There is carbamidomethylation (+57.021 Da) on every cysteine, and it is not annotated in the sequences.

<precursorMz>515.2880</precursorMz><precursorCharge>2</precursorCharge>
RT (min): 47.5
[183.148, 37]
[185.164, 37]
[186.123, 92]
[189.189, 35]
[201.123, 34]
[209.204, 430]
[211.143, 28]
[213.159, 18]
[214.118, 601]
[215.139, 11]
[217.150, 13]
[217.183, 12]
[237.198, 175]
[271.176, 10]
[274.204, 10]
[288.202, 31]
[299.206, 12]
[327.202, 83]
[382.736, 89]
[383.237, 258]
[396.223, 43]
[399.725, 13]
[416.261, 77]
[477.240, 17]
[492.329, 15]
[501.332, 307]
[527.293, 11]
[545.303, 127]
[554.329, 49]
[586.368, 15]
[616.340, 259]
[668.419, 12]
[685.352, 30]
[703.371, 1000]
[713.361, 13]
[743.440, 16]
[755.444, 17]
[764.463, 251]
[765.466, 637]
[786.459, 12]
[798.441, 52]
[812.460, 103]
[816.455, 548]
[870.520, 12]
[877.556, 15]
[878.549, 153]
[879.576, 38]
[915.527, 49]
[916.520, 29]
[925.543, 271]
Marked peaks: 185.164 -> internal VL-CO, 186.123 -> a2, 201.123 -> internal LS, 213.159 -> internal VL, 214.118 -> b2, 271.176 -> y2-NH3, 288.202 -> y2, 299.206 -> a3, 327.202 -> b3, 396.223 -> b4-H2O, 399.725 -> y7-H2O^2+, 416.261 -> y3, 527.293 -> y4-H2O, 545.303 -> y4, 616.340 -> y5, 703.371 -> y6, 798.441 -> y7-H2O, 816.455 -> y7, 915.527 -> y8
Possible sequences: {"[Carbamyl]-AVLSAEQLR": "confident, 99%"}
Formula: C43H76N14O15
Mass error: -0.0 ppm
Share of listed intensity explained: 50%
Source protein: Serpin H1 (SERPINH1, P50454)
Protein positions: 95-103
Residues the ladder does not order: L8-R9

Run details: The sample was prepared from Homo sapiens. Experimental condition: strain: BT-474; material: cultured breast cancer cells; extract: full proteome, hydrophilic strong anion exchange fractionation; fraction: 5. Protein cleavage by trypsin. The fragments were produced by HCD.